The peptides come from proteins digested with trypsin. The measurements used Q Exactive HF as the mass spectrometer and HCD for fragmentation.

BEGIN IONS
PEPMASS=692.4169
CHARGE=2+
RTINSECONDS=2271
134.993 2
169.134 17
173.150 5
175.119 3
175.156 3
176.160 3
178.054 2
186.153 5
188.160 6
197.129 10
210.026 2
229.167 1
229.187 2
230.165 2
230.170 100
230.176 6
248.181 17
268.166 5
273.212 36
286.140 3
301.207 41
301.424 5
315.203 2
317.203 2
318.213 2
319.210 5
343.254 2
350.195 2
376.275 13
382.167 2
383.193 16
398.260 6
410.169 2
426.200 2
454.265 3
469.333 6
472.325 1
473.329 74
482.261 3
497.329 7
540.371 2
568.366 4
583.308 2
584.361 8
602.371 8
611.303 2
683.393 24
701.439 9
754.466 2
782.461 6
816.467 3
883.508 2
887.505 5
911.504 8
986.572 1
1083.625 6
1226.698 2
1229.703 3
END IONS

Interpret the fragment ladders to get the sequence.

Precursor m/z = 692.4169, charge = 2+, neutral mass = 1382.819 Da.

We read the y series from the C-terminus, starting from water plus a proton (19.018):
y1 376.275: +357.257 = K(+229.16)
y2 473.329: +97.054 = P
y3 602.371: +129.042 = E
y4 701.439: +99.068 = V
y5 816.467: +115.028 = D
y6 887.505: +71.038 = A
y7 986.572: +99.067 = V
y8 1083.625: +97.053 = P
Taking the last y ion from MH+ leaves 300.20 = A with the terminal +229.16

b ladder, read from the N-terminal end, beginning with a proton (1.007):
b1 301.207: +300.200 = A with the terminal +229.16
b2 398.260: +97.053 = P
b3 497.329: +99.069 = V
b4 568.366: +71.037 = A
b5 683.393: +115.027 = D
b6 782.461: +99.068 = V
b7 911.504: +129.043 = E
Whole peptide (MH+, less water) minus the last b ion: 454.31 = a gap that fits K(+229.16) + P (order open)

We match the spectrum to (+229.16)-APVADVEPK(+229.16), calculated mass 1382.818 Da.

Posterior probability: 99%
Assigned peaks: 376.275 (y1), 473.329 (y2), 602.371 (y3), 701.439 (y4), 816.467 (y5), 887.505 (y6), 986.572 (y7), 1083.625 (y8), 301.207 (b1), 398.260 (b2), 497.329 (b3), 568.366 (b4), 683.393 (b5), 782.461 (b6), 911.504 (b7), 584.361 (y3-H2O), 273.212 (a1), 469.333 (a3), 540.371 (a4), 754.466 (a6), 883.508 (a7), 169.134 (internal-PV-CO), 197.129 (internal-PV), 268.166 (internal-PVA), 286.140 (internal-VAD), 383.193 (internal-PVAD), 482.261 (internal-PVADV), 611.303 (internal-PVADVE), 230.170 (tag ion)